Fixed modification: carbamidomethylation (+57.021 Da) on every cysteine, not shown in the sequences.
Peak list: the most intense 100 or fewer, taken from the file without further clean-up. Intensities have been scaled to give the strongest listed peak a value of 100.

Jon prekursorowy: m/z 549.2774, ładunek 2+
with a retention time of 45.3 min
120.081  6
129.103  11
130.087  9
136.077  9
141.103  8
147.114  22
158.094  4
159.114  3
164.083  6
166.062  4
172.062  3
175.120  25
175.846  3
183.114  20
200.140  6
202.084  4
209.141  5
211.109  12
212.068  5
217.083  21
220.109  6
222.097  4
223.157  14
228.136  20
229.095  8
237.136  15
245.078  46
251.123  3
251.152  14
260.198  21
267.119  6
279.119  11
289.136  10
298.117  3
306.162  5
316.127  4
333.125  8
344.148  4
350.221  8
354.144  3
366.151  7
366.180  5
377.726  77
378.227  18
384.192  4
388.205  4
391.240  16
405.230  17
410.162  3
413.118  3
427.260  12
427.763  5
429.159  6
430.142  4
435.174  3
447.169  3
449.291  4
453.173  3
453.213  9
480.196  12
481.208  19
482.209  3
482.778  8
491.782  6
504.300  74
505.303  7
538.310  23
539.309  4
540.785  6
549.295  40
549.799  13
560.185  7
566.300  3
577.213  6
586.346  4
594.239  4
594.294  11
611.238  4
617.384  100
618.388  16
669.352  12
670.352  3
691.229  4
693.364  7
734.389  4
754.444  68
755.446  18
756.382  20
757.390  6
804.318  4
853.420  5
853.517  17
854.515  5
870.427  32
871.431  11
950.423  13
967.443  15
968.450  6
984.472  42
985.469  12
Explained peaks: [(147.114, "y1"), (260.198, "y2"), (391.240, "y3"), (538.310, "y4"), (669.352, "y5"), (756.382, "y6"), (870.427, "y7"), (984.472, "y8"), (228.136, "b2"), (129.103, "y1-18"), (130.087, "y1-17"), (967.443, "y8-17"), (211.109, "b2-17"), (200.140, "a2"), (298.117, "int. NNS-18"), (316.127, "int. NNS"), (333.125, "int. NSM"), (366.151, "int. SMF"), (410.162, "int. MFM"), (447.169, "int. NNSM"), (480.196, "int. NSMF"), (120.081, "F immonium"), (539.309, "y4 isotope"), (670.352, "y5 isotope"), (757.390, "y6 isotope"), (871.431, "y7 isotope"), (968.450, "y8-17 isotope"), (985.469, "y8 isotope")]
First choice: INNSMFMLK, 0.99
PTMs: none | Calculated monoisotopic mass: 1096.5409 Da | Cleavages seen: 8 of 8 | Neutral mass: 1096.540 Da | Order not fixed by the main ion series: none

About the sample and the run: Digestion protease: trypsin. The spectra come from Orbitrap Exploris 480, and fragmentation was by HCD.